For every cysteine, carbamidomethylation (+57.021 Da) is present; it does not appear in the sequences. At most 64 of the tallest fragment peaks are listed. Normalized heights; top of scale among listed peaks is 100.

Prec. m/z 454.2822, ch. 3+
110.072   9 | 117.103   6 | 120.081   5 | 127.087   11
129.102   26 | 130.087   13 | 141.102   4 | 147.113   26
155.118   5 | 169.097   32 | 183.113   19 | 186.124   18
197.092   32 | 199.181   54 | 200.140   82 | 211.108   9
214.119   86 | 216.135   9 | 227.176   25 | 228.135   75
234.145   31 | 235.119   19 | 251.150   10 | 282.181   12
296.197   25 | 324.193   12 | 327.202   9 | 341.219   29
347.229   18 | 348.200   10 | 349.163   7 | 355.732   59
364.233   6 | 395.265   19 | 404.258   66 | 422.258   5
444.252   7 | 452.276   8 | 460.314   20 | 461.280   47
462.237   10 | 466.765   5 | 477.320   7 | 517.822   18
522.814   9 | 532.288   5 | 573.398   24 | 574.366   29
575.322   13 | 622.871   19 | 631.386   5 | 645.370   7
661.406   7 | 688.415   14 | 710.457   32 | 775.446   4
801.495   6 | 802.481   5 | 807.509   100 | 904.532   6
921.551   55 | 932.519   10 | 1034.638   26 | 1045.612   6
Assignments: 147.113 (y1 +K); 234.145 (y2 +S); 347.229 (y3 +L); 460.314 (y4 +I); 573.398 (y5 +I); 710.457 (y6 +H); 355.732 (y6^2+); 807.509 (y7 +P); 404.258 (y7^2+); 921.551 (y8 +N); 461.280 (y8^2+); 1034.638 (y9 +I); 517.822 (y9^2+); 574.366 (y10^2+ +L); 631.386 (y11^2+ +N); 214.119 (b2 +VN); 327.202 (b3 +L); 129.102 (y1-H2O); 130.087 (y1-NH3); 216.135 (y2-H2O); 904.532 (y8-NH3); 452.276 (y8-H2O^2+); 622.871 (y11-NH3^2+); 197.092 (b2-NH3); 186.124 (a2); 199.181 (LI-CO internal); 200.140 (NL-CO internal); 227.176 (LI internal); 228.135 (NL internal); 235.119 (PH internal); 251.150 (HI internal); 341.219 (NLI internal); 348.200 (PHI internal); 349.163 (NPH internal); 364.233 (HII internal); 477.320 (HIIL internal); 661.406 (PHIILS internal); 110.072 (immonium H)
Possible peptides:
1. VNLINPHIILSK - 99%
Molecular formula: C63H109N17O16
Precursor mass error: +0.7 ppm
Explained intensity: 81%
Bond coverage: 11 of 11
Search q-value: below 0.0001
From protein: Ribosome-associated translation inhibitor RaiA (raiA, A0A6L9JQZ1)
Organism: Photorhabdus laumondii
Observed mass: 1359.825 Da
Order taken from the database: none

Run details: The sample was taken from Photorhabdus laumondii. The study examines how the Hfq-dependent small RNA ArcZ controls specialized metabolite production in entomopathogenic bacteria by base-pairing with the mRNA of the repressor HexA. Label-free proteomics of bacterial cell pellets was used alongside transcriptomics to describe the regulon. Digest: trypsin. Acquired on Q Exactive.